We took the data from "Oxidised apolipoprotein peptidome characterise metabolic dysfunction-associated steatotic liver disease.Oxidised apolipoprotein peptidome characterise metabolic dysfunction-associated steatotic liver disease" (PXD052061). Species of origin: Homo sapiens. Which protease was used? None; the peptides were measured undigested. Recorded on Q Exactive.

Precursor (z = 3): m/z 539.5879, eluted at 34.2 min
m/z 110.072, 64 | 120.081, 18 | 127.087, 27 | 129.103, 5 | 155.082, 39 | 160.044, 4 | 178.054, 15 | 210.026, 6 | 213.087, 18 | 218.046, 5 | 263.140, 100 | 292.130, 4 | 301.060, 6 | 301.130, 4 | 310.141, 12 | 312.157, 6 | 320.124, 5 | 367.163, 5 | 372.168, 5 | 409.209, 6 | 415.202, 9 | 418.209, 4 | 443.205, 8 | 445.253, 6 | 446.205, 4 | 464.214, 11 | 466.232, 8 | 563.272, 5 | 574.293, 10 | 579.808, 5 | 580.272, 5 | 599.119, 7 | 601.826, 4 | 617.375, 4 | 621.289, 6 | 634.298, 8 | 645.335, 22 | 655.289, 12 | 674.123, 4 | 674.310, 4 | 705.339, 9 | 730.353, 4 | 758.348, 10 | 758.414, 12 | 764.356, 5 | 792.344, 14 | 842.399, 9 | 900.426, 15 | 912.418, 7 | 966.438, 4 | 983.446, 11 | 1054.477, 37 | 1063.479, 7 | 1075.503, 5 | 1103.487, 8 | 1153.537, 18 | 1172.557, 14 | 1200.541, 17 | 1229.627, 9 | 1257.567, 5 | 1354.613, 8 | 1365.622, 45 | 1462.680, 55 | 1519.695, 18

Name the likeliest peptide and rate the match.
#1 PGPPDVPDHAAYHPF [very strong]

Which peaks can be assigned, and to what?
263.140 y2
110.072 imm. H
1462.680 y13
1365.622 y12
155.082 b2
1054.477 b11
127.087 a2
1153.537 y10
1519.695 y14
213.087 internal PD
120.081 imm. F
310.141 internal PPD
983.446 b10
464.214 b5
705.339 y6
842.399 y7
634.298 y5
1354.613 b13
443.205 internal HAAY
912.418 b9
409.209 internal PPDV
621.289 internal PPDVPD
312.157 internal PDV
372.168 internal AYH
367.163 internal GPPD
563.272 b6
674.310 y12-18(2+)
301.130 internal YH
446.205 b5-18